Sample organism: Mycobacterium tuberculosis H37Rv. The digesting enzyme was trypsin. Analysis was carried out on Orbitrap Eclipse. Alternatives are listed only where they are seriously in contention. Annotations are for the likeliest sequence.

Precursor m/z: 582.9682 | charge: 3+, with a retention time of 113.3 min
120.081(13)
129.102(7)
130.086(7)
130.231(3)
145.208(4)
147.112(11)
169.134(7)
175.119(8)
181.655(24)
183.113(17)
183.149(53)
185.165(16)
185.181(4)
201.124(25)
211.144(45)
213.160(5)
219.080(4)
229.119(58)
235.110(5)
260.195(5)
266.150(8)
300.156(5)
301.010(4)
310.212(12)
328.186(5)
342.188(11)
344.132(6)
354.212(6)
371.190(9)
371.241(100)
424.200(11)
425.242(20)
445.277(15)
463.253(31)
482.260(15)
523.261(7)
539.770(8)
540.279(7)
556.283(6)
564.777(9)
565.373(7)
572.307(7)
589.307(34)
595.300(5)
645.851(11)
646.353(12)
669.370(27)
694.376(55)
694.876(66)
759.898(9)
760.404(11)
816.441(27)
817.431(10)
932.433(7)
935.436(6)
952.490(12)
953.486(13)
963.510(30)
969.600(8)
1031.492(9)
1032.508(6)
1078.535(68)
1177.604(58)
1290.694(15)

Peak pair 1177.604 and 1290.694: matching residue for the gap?
Delta = 113.090; match: leucine or isoleucine (L/I) (residue mass 113.084).

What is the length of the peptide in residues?
Residue count: 16.

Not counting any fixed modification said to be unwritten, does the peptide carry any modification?
No, nothing to report.

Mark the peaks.
147.112 -> y1 +K; 260.195 -> y2 +L; 445.277 -> y5 +GGA; 816.441 -> y8 +FSH; 963.510 -> y9 +F; 482.260 -> y9²⁺; 539.770 -> y10²⁺ +D; 1177.604 -> y11 +V; 589.307 -> y11²⁺; 1290.694 -> y12 +L; 645.851 -> y12²⁺; 694.376 -> y13²⁺ +P; 463.253 -> y13³⁺; 759.898 -> y14²⁺ +M; 229.119 -> b2 +LD; 669.370 -> b6; 1078.535 -> b9 +DFF; 129.102 -> y1-H2O; 130.086 -> y1-NH3; 201.124 -> a2; 183.149 -> int. PL-CO; 185.165 -> int. LV-CO; 211.144 -> int. PL; 213.160 -> int. LV; 235.110 -> int. FS; 310.212 -> int. PLV; 328.186 -> int. LVD; 342.188 -> int. MPL; 344.132 -> int. DMP; 425.242 -> int. PLVD; 572.307 -> int. PLVDF; 120.081 -> imm(F); 646.353 -> y12²⁺+i; 694.876 -> y13²⁺+i; 760.404 -> y14²⁺+i

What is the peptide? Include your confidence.
LDMPLVDFFSHGGALK
Chance of being right: 99%